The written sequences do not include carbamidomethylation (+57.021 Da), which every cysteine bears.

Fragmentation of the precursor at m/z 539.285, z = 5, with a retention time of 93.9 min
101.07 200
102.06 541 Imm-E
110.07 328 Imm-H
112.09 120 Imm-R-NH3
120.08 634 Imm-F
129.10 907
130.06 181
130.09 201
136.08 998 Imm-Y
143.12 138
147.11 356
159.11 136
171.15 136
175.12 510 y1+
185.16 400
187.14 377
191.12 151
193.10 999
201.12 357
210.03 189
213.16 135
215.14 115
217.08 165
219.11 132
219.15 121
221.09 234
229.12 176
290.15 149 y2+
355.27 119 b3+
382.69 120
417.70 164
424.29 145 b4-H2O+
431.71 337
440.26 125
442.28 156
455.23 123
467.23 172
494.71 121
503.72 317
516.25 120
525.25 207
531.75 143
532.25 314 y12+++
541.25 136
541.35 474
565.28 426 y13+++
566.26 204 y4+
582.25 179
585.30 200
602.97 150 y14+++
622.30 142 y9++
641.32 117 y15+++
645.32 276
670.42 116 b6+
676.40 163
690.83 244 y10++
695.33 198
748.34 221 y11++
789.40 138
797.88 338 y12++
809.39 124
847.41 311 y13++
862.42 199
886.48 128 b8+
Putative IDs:
1) KLISVETDIVVDHYKEEKFEDR (confident, 99%)
Mods: none
Molecular formula: C120H190N30O40
Explained intensity: 38%
Backbone bonds with an ion: 12 of 21
Protein's organism: Homo sapiens
Measured neutral mass: 2691.389 Da

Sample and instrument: Taxon: Homo sapiens. Recorded for this sample: strain: primary erythroid progenitor (CFU-E) cells; material: whole cell lysate; clinical group: healthy donor; treatment: unstimulated, growth factor deprived; method: label-free LC-MS/MS, Q Exactive. Digested with trypsin. MS2 fragmentation method: HCD.